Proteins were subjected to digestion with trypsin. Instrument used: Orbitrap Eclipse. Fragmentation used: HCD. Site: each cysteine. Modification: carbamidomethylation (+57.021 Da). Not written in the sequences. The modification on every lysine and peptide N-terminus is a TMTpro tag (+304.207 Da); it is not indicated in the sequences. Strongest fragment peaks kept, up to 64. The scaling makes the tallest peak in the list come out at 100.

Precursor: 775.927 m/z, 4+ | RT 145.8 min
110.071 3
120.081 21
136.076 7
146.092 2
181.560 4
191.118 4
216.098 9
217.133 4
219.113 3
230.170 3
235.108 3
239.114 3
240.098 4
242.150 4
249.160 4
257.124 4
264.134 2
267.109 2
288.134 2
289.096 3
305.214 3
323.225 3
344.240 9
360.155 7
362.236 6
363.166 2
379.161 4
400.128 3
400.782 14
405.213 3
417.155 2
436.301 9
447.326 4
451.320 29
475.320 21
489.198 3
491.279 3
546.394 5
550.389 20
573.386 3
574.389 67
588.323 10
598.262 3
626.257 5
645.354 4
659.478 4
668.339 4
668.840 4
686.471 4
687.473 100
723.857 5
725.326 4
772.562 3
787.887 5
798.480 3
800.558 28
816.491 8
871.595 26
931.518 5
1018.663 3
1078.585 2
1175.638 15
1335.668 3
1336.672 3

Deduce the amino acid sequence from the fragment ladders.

The precursor, m/z 775.927 with charge state 4+, has neutral mass 3099.679 Da.

y ladder from the C-terminus, baseline water + proton = 19.018:
y1 451.320: +432.302 = K(+304.21)
y2 550.389: +99.069 = V
y4 816.491: +266.102 = a gap (could be E + H, in either order)
y5 931.518: +115.027 = D
y6 1078.585: +147.067 = F
y7 1175.638: +97.053 = P
y8 1335.668: +160.030 = C(+57.02)
Intact peptide (MH+) less the final y ion: 1765.02 = unidentified residues

The b ions, taken from the N-terminus, build up from a proton (1.007):
b1 362.236: +361.229 = G with the terminal +304.21
b2 475.320: +113.084 = L/I
b3 574.389: +99.069 = V
b4 687.473: +113.084 = L/I
b5 800.558: +113.085 = L/I
b6 871.595: +71.037 = A
b7 1018.663: +147.068 = F

b 1018.663 plus y 1335.668 differs from the neutral mass plus two protons by 747.36 = unidentified residues

So far the sequence reads GLVLLAF<gap 747.36>CPFD<gap 266.102>VK, with masses in place of the unread parts. Read L as L or I.

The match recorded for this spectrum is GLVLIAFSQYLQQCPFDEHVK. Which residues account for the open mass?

747.36 Da is SQYLQQ, whose residues add up to 747.355.
266.102 Da is EH, whose residues add up to 266.102.
Peptide mass: 3099.671 Da (calculated).

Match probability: 99%
Ions assigned: 110.071: immonium H, 120.081: immonium F, 136.076: immonium Y, 191.118: internal AF-CO, 216.098: internal SQ, 219.113: internal AF, 235.108: internal FS, 239.114: internal EH-CO, 242.150: internal LQ, 257.124: internal QQ, 267.109: internal EH, 289.096: internal QC, 305.214: tag ion, 360.155: internal PFD, 362.236: b1, 363.166: internal FSQ, 379.161: internal SQY, 405.213: internal QYL, 417.155: internal QQC, 447.326: a2, 451.320: y1, 475.320: b2, 489.198: internal PFDE, 546.394: a3, 550.389: y2, 574.389: b3, 588.323: y7(2+), 626.257: internal PFDEH, 659.478: a4, 668.339: y8(2+), 668.840: y8(2+) M+1, 687.473: b4, 723.857: y9-NH3(2+), 725.326: internal PFDEHV, 772.562: a5, 787.887: y10-NH3(2+), 798.480: y4-H2O, 800.558: b5, 816.491: y4, 871.595: b6, 931.518: y5, 1018.663: b7, 1078.585: y6, 1175.638: y7, 1335.668: y8, 1336.672: y8 M+1